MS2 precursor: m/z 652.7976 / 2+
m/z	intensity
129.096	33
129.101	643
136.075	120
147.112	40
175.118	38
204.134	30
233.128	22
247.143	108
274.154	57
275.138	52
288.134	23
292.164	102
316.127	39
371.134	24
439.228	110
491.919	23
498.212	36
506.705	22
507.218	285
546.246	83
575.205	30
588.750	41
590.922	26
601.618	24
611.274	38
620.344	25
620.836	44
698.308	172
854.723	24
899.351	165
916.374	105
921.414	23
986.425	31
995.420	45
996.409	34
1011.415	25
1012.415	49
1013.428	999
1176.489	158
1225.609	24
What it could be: {"KYPW(+31.99)SGDYTR": "90%"}
Matched intensity: 68%
Labelled peaks:
136.075	Y immonium
175.118	y1
274.154	b2-H2O
275.138	b2-NH3
288.134	internal PW(+31.99)-CO
292.164	b2
316.127	internal PW(+31.99)
439.228	y3
498.212	y8-H2O++
506.705	b8-NH3++
507.218	y8++
575.205	internal PW(+31.99)SGD
588.750	y9++
611.274	y5
698.308	y6
899.351	y7-NH3
916.374	y7
995.420	y8-H2O
996.409	y8-NH3
1011.415	b8-H2O
1013.428	y8
1176.489	y9

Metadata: The origin of the sample is Flavobacterium johnsoniae UW101. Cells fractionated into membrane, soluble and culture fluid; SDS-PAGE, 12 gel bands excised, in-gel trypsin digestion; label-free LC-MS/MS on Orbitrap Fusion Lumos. Sample details: strain: UW101; extract: SDS-PAGE gel bands, trypsin digest. Proteins were cut into peptides with trypsin. Which instrument? Orbitrap Fusion Lumos.